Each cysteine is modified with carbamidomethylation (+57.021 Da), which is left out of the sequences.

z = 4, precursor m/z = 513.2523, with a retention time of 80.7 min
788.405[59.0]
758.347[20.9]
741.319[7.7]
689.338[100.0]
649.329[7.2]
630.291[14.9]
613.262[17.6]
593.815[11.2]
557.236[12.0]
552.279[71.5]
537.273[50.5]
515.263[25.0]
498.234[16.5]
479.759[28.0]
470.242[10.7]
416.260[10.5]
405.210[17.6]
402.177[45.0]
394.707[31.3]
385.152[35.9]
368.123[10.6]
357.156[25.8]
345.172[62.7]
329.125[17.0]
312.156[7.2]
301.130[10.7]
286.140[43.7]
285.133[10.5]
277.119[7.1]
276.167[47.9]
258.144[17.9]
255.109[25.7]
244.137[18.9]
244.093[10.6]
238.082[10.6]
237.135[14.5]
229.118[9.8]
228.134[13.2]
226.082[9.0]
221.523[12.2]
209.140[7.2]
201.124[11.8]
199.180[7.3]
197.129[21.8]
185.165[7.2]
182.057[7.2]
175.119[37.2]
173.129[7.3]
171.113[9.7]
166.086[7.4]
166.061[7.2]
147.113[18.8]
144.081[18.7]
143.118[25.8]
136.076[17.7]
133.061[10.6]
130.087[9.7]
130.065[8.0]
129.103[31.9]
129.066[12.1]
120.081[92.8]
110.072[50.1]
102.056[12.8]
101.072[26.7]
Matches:
#1 [Acetyl]-M[Oxidation]NGFIDQIDGIVHFETR (good)
Modifications: acetylation on the N-terminus and oxidation on M1
Error: +8.5 ppm
Share of listed intensity explained: 59%
From protein: COP9 signalosome complex subunit 4 (COPS4, Q9BT78)
Protein's organism: Homo sapiens
Observed mass: 2048.980 Da
Order taken from the database: M1-Q7, G10-I11
Annotated peaks: Imm-Q 101.072 | Imm-E 102.056 | Imm-H 110.072 | Imm-F 120.081 | int. GI-CO 143.118 | int. GI 171.113 | y1 175.119 | int. ID-CO 201.124 | int. VH-CO 209.140 | int. ID 229.118 | int. VH 237.135 | int. DQ 244.093 | y2 276.167 | int. FE 277.119 | int. HF 285.133 | int. IDG 286.140 | y5 2+ 345.172 | y6 2+ 394.707 | y3 405.210 | y8 2+ 479.759 | y9 2+ 537.273 | y4 552.279 | y10 2+ 593.815 | y11-NH3 2+ 649.329 | y5 689.338 | y6 788.405

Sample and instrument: Origin (species): Homo sapiens. Sample conditions: material: liver tissue; method: LC-MS/MS, Q Exactive HF. Protease: trypsin. Fragmented using HCD.